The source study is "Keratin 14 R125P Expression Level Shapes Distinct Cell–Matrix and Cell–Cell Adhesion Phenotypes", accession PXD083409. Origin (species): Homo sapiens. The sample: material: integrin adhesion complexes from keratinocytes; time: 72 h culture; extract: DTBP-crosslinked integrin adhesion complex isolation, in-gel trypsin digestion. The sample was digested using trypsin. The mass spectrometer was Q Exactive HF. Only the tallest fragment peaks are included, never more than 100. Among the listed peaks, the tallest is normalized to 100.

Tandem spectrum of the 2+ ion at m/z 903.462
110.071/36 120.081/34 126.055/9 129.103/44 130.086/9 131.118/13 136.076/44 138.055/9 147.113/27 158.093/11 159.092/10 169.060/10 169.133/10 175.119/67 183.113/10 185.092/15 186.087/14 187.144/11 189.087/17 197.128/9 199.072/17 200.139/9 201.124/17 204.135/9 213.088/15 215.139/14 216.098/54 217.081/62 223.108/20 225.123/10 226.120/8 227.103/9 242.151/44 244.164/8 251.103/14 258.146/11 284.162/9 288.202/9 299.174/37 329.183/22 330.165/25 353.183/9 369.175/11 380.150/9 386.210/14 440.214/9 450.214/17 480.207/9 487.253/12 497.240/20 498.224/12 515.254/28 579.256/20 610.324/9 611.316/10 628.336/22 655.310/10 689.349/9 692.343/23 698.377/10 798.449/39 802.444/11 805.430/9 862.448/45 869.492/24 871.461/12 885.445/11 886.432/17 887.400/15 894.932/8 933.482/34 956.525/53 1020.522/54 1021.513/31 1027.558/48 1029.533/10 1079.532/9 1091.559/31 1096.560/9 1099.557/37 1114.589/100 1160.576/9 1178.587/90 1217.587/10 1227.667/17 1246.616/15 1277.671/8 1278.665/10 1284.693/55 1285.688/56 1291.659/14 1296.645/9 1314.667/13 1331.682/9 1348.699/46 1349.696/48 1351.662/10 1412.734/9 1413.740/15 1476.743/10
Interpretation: SQ[+0.9840]LQGLSASAGLLEQM[+15.9949]R (70%) / SQLQ[+0.9840]GLSASAGLLEQM[+15.9949]R (15%) / another sequence or form (15%)
These differ only in where the modification sits.
Protein: Laminin subunit alpha-3 (LAMA3, Q16787); Position in protein: 1845-1861; Precursor neutral mass: 1804.909 Da
Matched peaks for the first candidate:
1114.59 b12
1178.59 y11
175.12 y1
217.08 b2
1285.69 y13-CH4SO iso1
1284.69 y13-CH4SO
216.10 int SAG
1020.52 y9
956.53 y9-CH4SO
1349.70 y13 iso1
1027.56 y10-CH4SO
1348.70 y13
862.45 y7
242.15 int AGL
798.45 y7-CH4SO
299.17 int LQG
933.48 y8
1091.56 y10
515.25 b5
330.17 b3
869.49 y8-CH4SO
692.34 y5
329.18 int GLSA
628.34 b6
579.26 y4
497.24 b5-H2O
199.07 b2-H2O
1227.67 b13
189.09 a2
450.21 y3
1291.66 y12
487.25 a5
498.22 b5-NH3
871.46 prec-CH4SO 2+
258.15 int GLS
158.09 y1-NH3
1476.74 y14
1331.68 y13-NH3
1096.56 b12-H2O
805.43 y6
610.32 b6-H2O
440.21 b4-H2O
1160.58 y11-H2O
894.93 prec-NH3 2+